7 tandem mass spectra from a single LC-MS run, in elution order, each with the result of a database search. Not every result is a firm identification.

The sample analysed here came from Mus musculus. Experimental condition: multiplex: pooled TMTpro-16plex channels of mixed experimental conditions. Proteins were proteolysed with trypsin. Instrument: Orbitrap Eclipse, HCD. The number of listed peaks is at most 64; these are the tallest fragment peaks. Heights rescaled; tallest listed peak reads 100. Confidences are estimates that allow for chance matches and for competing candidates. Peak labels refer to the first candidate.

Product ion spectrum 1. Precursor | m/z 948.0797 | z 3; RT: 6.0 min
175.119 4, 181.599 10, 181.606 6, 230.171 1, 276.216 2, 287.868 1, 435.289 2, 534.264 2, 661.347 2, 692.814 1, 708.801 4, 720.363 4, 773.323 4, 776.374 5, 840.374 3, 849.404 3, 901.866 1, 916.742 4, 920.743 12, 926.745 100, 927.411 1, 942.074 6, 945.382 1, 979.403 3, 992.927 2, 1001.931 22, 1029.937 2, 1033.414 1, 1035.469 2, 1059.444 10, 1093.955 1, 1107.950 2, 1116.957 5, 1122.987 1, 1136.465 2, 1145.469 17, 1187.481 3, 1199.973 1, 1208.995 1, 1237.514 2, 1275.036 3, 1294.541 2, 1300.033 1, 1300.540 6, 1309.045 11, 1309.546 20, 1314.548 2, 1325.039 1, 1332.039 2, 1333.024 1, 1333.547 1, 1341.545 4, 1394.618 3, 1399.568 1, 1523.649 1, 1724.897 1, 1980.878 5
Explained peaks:
| m/z | ion |
|---|---|
| 175.119 | y1 +R |
| 534.264 | y5 |
| 720.363 | y7 +SV |
| 849.404 | y8 +E |
| 1035.469 | y10 +GE |
| 1394.618 | y14 |
| 773.323 | y15^2 +E[+21.9819] |
| 901.866 | y17^2 +QE |
| 945.382 | y18^2 +S |
| 1001.931 | y19^2 +I |
| 1059.444 | y20^2 +D |
| 1116.957 | y21^2 +D |
| 840.374 | b5 |
| 992.927 | y19-H2O^2 |
| 1107.950 | y21-H2O^2 |
| 661.347 | b4-CH4SO |
| 776.374 | b5-CH4SO |
| 435.289 | a2 |
| 926.745 | prec-CH4SO^3 |
| 942.074 | prec-H2O^3 |
Likeliest peptide: [+304.2071]-GTM[+15.9949]DDISQEEGSSQGEESVSGSQR, carrying a sodium ion in place of a proton (+21.982 Da) at an undetermined site
Confidence: 90%
Alternatives: none

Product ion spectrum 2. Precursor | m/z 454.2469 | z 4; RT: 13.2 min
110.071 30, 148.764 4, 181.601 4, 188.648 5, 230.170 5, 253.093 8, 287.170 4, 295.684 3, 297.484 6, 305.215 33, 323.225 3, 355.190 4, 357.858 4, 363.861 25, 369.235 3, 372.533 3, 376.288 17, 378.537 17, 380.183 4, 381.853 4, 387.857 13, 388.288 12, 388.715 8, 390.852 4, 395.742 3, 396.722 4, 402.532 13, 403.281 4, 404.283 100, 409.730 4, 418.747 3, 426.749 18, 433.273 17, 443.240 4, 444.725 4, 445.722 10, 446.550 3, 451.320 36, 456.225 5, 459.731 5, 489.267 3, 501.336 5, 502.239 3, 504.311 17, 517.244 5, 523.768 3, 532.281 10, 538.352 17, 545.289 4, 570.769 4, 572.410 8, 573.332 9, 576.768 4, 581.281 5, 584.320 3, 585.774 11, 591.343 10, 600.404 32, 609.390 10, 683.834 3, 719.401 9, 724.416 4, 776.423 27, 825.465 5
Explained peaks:
| m/z | ion |
|---|---|
| 451.320 | y1 +K[+304.2071] |
| 538.352 | y2 +S |
| 609.390 | y3 +A |
| 724.416 | y4 +D |
| 825.465 | y5 +T |
| 404.283 | b1 +[+304.2071]-V |
| 501.336 | b2 +P |
| 600.404 | b3 +V |
| 369.235 | b4^2 +H |
| 445.722 | b5^2 +D[+37.9469] |
| 376.288 | a1 |
| 572.410 | a3 |
| 110.071 | imm H |
| 305.215 | cleaved tag |
Likeliest peptide: [+304.2071]-VPVHDVTDASK[+304.2071] with a calcium ion in place of two protons (+37.947 Da); the site is not settled
Confidence: 90%
Alternatives: none

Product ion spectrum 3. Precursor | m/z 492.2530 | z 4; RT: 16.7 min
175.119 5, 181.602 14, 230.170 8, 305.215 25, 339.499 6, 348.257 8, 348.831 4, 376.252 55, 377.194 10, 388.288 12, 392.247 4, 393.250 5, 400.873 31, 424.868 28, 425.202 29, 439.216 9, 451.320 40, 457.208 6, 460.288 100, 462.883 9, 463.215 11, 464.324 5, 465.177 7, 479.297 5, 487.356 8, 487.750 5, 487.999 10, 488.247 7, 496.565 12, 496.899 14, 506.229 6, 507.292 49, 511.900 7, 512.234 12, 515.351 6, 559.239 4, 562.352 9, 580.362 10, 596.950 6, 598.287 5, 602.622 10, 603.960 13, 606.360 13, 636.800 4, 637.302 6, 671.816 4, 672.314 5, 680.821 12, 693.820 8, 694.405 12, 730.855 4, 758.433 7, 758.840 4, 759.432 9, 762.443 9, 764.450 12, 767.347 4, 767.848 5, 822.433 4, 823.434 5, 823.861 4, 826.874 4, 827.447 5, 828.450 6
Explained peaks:
| m/z | ion |
|---|---|
| 451.320 | y1 +K[+304.2071] |
| 580.362 | y2 +E |
| 694.405 | y3 +N |
| 637.302 | y8^2 |
| 680.821 | y9^2 +S |
| 376.252 | b1 +[+304.2071]-A |
| 507.292 | b2 +M |
| 606.360 | b3 +V |
| 562.352 | y2-H2O |
| 671.816 | y9-H2O^2 |
| 348.257 | a1 |
| 479.297 | a2 |
| 487.750 | prec-H2O^4 |
| 487.999 | prec-NH3^4 |
| 305.215 | cleaved tag |
| 488.247 | prec-NH3^4 isotope |
| 672.314 | y9-H2O^2 isotope |
Likeliest peptide: [+304.2071]-AMVSNAQLDNEK[+304.2071] with a calcium ion in place of two protons (+37.947 Da); the site is not settled
Confidence: 90%
Alternatives: none

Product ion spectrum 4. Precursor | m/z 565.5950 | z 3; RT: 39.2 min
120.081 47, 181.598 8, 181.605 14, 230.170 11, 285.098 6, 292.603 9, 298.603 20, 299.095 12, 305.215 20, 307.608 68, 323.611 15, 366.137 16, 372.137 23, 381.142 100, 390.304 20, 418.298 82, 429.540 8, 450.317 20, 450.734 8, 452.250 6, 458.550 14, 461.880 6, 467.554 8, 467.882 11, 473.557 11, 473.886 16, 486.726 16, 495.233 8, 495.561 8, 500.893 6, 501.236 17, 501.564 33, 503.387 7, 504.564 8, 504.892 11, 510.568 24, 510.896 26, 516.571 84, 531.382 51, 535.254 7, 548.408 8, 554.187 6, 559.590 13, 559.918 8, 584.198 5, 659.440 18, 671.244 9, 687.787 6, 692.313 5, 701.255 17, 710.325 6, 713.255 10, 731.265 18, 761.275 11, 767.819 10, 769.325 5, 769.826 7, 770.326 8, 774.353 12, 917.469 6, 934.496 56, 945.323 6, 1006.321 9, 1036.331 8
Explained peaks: -
Likeliest peptide: no confident match

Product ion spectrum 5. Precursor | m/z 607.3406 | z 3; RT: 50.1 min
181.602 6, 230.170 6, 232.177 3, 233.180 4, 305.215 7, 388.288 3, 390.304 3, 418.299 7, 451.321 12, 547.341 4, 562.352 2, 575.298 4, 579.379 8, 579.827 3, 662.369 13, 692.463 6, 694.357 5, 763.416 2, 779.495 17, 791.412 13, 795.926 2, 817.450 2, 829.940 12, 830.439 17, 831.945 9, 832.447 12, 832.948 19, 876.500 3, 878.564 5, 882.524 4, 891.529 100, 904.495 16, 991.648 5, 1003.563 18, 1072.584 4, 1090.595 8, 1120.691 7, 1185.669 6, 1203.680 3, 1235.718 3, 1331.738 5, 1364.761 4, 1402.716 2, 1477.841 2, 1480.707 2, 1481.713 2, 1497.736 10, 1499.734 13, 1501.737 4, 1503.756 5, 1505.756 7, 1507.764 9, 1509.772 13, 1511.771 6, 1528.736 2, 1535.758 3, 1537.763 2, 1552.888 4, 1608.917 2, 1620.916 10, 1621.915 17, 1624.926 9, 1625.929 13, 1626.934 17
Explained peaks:
| m/z | ion |
|---|---|
| 451.321 | y1 +K[+304.2071] |
| 579.379 | y2 +Q |
| 692.463 | y3 +L |
| 779.495 | y4 +S |
| 878.564 | y5 +V |
| 991.648 | y6 +L |
| 579.827 | y7^2 +E[+37.9559] |
| 1402.716 | y9 +ED |
| 418.299 | b1 +[+304.2071]-L |
| 547.341 | b2 +E |
| 662.369 | b3 +D |
| 562.352 | y2-NH3 |
| 390.304 | a1 |
| 305.215 | cleaved tag |
Likeliest peptide: [+304.2071]-LEDELVSLQK[+304.2071] and a potassium ion in place of a proton (+37.956 Da), position not fixed by the fragments
Confidence: 90%
Alternatives: none

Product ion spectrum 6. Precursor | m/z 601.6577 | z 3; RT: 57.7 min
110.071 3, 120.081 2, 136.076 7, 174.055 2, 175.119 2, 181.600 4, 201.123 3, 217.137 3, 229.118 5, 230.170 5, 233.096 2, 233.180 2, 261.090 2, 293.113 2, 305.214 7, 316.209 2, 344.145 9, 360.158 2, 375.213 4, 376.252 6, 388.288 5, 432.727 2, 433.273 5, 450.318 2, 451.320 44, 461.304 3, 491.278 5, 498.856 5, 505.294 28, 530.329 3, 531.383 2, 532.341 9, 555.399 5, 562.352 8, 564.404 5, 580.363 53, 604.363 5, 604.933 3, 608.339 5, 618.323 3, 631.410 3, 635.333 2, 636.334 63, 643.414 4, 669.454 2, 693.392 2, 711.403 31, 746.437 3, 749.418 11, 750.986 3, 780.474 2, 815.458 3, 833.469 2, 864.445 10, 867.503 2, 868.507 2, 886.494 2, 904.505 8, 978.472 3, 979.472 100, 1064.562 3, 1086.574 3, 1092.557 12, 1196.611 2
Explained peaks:
| m/z | ion |
|---|---|
| 451.320 | y1 +K[+304.2071] |
| 580.363 | y2 +E |
| 711.403 | y3 +M |
| 376.252 | b1 +[+304.2071]-A |
| 505.294 | b2 +E |
| 636.334 | b3 +M |
| 749.418 | b4 +L |
| 864.445 | b5 +D |
| 979.472 | b6 +D |
| 1092.557 | b7 +L |
| 562.352 | y2-H2O |
| 693.392 | y3-H2O |
| 618.323 | b3-H2O |
| 608.339 | a3 |
| 1064.562 | a7 |
| 201.123 | LD-CO internal |
| 229.118 | LD internal |
| 233.096 | EM-CO internal |
| 261.090 | EM internal |
| 344.145 | LDD internal |
| 360.158 | MLD internal |
| 305.214 | cleaved tag |
Likeliest peptide: [+304.2071]-AEMLDDLMEK[+304.2071]
Confidence: 99%
Alternatives: none

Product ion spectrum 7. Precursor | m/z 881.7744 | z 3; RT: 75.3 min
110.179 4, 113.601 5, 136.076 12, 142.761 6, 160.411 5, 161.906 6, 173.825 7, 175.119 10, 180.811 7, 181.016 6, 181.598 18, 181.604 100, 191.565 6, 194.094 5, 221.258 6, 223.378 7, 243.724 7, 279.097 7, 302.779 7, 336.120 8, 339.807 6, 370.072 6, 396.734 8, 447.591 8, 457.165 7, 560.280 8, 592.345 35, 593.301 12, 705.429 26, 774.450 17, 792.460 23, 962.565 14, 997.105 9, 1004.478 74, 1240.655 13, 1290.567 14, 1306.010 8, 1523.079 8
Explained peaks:
| m/z | ion |
|---|---|
| 175.119 | y1 +R |
| 593.301 | y5 |
| 1004.478 | y9 |
| 1290.567 | y12 +GND |
| 592.345 | b3 +[+304.2071]-ACL |
| 705.429 | b4 +I |
| 792.460 | b5 +S |
| 962.565 | b7 +LG |
| 1240.655 | b9 +YD |
| 774.450 | b5-H2O |
| 279.097 | YD internal |
| 336.120 | GYD internal |
| 136.076 | imm Y |
Likeliest peptide: [+304.2071]-ACLISLGYDIGNDPQGEAEFAR
Confidence: 90%
Alternatives: none